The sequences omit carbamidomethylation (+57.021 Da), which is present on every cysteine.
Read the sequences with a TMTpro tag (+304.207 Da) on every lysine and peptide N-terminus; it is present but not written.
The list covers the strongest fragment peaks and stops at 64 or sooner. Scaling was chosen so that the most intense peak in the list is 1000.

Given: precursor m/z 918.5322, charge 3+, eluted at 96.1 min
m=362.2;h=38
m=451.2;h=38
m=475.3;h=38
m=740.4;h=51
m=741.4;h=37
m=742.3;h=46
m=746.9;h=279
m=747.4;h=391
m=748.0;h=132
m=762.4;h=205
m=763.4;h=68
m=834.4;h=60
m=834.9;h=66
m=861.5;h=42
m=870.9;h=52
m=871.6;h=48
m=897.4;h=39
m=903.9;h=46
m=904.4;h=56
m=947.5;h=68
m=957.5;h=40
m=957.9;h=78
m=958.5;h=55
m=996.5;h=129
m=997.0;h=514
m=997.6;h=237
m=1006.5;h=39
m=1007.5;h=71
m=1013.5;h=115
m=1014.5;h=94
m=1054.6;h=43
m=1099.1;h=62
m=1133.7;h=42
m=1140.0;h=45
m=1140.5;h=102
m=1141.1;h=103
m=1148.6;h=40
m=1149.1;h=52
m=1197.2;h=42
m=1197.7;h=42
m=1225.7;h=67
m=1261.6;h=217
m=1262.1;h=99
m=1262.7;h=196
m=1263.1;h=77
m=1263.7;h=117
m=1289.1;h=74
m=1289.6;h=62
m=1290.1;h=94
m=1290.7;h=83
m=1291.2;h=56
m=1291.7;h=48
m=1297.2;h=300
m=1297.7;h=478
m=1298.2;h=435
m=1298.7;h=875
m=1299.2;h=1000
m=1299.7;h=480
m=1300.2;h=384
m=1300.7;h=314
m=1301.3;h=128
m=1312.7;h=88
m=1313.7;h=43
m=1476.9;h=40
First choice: GLTADVASLEPLLRPSSIAVVGAGR - 90%
PTMs: only the fixed ones | Monoisotopic mass: 2752.5772 Da | Precursor mass error: -0.9 ppm | Matched intensity: 26% | Bonds covered: 10 of 24 | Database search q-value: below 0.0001 | Protein: Protein acetyltransferase (KY5_7217, A0A291QLA6) | Protein positions: 185-209 | Precursor neutral mass: 2752.575 Da
Assignments: b1+ 362.2, b2+ 475.3, y8+ 742.3, y15++ 747.4, b5+ 762.4, b5+ 13C 763.4, b6+ 861.5, b14++ 870.9, y20++ 997.0, b17-H2O++ 997.6, b17++ 1006.5, y11+ 1013.5, y11+ 13C 1014.5, y23++ 1140.5, b21++ 1197.7, b10+ 1261.6, b23++ 1262.1, b24++ 1290.1

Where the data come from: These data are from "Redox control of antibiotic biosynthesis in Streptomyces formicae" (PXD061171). Source species: Streptomyces formicae. Experimental condition: material: whole-cell biomass; medium: SFM agar; time: 5 days growth. Proteolytic enzyme: trypsin. Acquisition details: instrument Orbitrap Eclipse, fragmentation CID. The fragment scans are low resolution (about ±0.5 m/z).